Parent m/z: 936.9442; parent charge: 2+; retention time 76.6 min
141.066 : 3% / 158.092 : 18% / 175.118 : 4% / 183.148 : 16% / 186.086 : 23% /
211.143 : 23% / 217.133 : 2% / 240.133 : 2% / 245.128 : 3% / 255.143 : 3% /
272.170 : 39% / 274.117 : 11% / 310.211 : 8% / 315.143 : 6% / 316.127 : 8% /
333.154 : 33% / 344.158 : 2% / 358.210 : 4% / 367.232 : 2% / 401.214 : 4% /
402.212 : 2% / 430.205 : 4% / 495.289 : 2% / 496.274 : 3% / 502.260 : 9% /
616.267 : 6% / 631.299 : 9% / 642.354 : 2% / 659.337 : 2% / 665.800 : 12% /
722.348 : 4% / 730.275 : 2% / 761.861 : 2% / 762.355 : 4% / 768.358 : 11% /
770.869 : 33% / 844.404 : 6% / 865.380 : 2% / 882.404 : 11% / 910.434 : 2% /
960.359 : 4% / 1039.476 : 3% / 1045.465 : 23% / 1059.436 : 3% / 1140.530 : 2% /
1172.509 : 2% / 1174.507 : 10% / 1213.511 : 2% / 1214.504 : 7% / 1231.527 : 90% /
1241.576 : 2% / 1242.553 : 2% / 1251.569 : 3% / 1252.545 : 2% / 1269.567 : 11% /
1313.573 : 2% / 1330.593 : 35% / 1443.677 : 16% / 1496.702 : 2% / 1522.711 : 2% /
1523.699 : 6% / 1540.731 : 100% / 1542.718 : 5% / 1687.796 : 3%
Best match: NAFPLVGEYNHETEPR
Match confidence: 99%
Lower-ranked matches: none found
Theoretical neutral mass: 1871.8802 Da | Backbone bonds with an ion: 14 of 15 | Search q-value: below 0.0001 | Protein: Protein disulfide-isomerase (MEDL_18638, A0A8S3RB33) | Measured neutral mass: 1871.874 Da | Order taken from the database: N1-A2
Labelled peaks: 1540.731 y13, 1231.527 y10, 272.170 y2, 1330.593 y11, 333.154 b3, 770.869 y13++, 1045.465 y8, 186.086 b2, 211.143 internal PL, 158.092 a2, 1443.677 y12, 183.148 internal PL-CO, 665.800 y11++, 882.404 y7, 768.358 y6, 1174.507 y9, 502.260 y4, 631.299 y5, 316.127 b3-NH3, 310.211 internal PLV, 1214.504 y10-NH3, 1523.699 y13-NH3, 315.143 b3-H2O, 844.404 y14++, 616.267 y10++, 175.118 y1, 430.205 b4, 722.348 y12++, 358.210 internal FPL, 762.355 y13-NH3++, 401.214 y3, 245.128 internal FP, 1687.796 y14, 496.274 internal PLVGE, 255.143 y2-NH3, 367.232 internal PLVG, 865.380 y7-NH3, 761.861 y13-H2O++, 1313.573 y11-NH3, 1213.511 y10-H2O, 402.212 a4, 1522.711 y13-H2O, 659.337 internal PLVGEY, 217.133 internal FP-CO, 642.354 b6

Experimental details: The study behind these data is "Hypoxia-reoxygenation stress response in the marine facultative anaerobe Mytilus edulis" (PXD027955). Sample organism: Mytilus edulis. Sample details: material: digestive gland mitochondria; extract: phosphoprotein enrichment; treatment: normoxic control. enzyme=trypsin. The spectra were recorded on Q Exactive.